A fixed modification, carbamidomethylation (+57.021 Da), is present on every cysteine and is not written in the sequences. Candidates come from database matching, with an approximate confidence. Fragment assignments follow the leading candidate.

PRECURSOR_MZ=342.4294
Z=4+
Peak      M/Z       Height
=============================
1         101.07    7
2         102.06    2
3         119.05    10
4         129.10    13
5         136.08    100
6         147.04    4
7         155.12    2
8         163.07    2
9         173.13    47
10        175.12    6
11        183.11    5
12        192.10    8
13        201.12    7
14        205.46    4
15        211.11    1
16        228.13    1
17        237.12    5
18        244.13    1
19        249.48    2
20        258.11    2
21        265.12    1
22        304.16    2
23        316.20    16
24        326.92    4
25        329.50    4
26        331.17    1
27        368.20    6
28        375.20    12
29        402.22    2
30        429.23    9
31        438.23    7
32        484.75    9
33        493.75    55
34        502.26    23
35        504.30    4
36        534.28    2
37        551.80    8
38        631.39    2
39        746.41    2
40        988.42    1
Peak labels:
y1 +R	175.12
y2 +E	304.16
y3 +A	375.20
y5 +KK	631.39
y5 2+	316.20
y6 +D	746.41
y6 3+	249.48
y7 2+ +E	438.23
y8 2+ +Q	502.26
y9 2+ +V	551.80
y9 3+	368.20
b2 +YT	265.12
y7-H2O 2+	429.23
y8-NH3 2+	493.75
a2	237.12
internal-TV-CO	173.13
internal-TV-H2O	183.11
internal-TV	201.12
internal-VQ	228.13
internal-DK	244.13
internal-QE	258.11
imm(Q)	101.07
imm(E)	102.06
imm(Y)	136.08
Proposed peptide: YTVQEDKKAER 99%
Formula: C58H95N17O21
Precursor mass error: -0.3 ppm

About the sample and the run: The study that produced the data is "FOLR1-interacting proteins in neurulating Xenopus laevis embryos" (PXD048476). Biological source: Xenopus laevis. The digest was prepared with trypsin. These spectra were measured on Q Exactive.